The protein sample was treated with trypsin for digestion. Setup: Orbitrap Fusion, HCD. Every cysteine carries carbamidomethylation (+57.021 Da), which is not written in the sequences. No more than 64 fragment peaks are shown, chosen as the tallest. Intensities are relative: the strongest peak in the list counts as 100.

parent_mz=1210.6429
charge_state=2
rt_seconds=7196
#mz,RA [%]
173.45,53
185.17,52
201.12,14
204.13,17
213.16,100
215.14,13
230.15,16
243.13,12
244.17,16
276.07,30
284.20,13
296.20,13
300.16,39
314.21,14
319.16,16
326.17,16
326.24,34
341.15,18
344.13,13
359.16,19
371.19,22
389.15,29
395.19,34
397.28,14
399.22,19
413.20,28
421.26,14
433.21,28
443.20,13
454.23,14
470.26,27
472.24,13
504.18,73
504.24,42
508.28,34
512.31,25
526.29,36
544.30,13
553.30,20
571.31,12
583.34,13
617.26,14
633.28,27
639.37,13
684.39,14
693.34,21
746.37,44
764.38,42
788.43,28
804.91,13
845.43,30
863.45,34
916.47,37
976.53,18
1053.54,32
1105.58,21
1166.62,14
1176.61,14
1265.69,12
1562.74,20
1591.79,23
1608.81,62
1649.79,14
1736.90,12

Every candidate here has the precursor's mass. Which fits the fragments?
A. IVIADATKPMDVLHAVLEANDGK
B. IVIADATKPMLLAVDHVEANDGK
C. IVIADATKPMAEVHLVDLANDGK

Candidate A. For the b and y ions, the match counts are 21 for A, 14 for B and 13 for C.

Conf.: 99%
Marked peaks: a(2) 185.17 | y(2) 204.13 | b(2) 213.16 | internal LE-CO 215.14 | internal TK 230.15 | internal LE 243.13 | internal VIA 284.20 | internal IAD 300.16 | y(3) 319.16 | b(3) 326.24 | internal PMD 344.13 | internal ADAT 359.16 | internal IADA 371.19 | b(4) 397.28 | internal VIAD 399.22 | internal VLHA 421.26 | y(4) 433.21 | internal PMDV 443.20 | y(5) 504.24 | b(5) 512.31 | b(6) 583.34 | y(6) 633.28 | b(7) 684.39 | internal PMDVLH 693.34 | y(7) 746.37 | b(15)++ 788.43 | y(15)++ 804.91 | y(8) 845.43 | y(9) 916.47 | y(10) 1053.54 | y(11) 1166.62 | y(12) 1265.69 | y(15)-NH3 1591.79 | y(15) 1608.81 | y(16) 1736.90